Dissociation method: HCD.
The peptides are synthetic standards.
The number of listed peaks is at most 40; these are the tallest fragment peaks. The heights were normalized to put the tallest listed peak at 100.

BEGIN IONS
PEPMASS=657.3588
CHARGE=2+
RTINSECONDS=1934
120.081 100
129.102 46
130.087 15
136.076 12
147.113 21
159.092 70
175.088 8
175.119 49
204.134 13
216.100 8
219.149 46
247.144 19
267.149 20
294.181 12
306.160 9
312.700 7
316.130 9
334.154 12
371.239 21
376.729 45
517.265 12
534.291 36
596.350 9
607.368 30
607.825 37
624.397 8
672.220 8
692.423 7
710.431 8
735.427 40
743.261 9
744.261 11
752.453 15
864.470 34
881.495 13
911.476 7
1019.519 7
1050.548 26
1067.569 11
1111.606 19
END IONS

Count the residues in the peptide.
Its length is 11 residues.

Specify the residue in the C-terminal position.
Arginine, R.

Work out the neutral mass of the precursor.
First m/z − 1.00728, then × 2: 1312.703 Da.

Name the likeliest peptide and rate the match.
VFWEGAPRPVR, high, 99%

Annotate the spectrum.
120.081 → immonium F
159.092 → immonium W
175.119 → y1
219.149 → a2
376.729 → y7++
735.427 → y7-NH3
607.825 → y10++
534.291 → y9++
864.470 → y8-NH3
607.368 → y5-NH3
1050.548 → y9-NH3
371.239 → y3
247.144 → b2
752.453 → y7
881.495 → y8
334.154 → int FW
1067.569 → y9
306.160 → int FW-CO
316.130 → int WE
624.397 → y5
312.700 → y5++

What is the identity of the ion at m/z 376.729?
mz=376.729; ion=y7++; description=the last 7 residues (GAPRPVR), charge 2+

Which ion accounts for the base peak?
The peak at m/z 120.081 is assigned to immonium F, which represents the immonium ion of phenylalanine.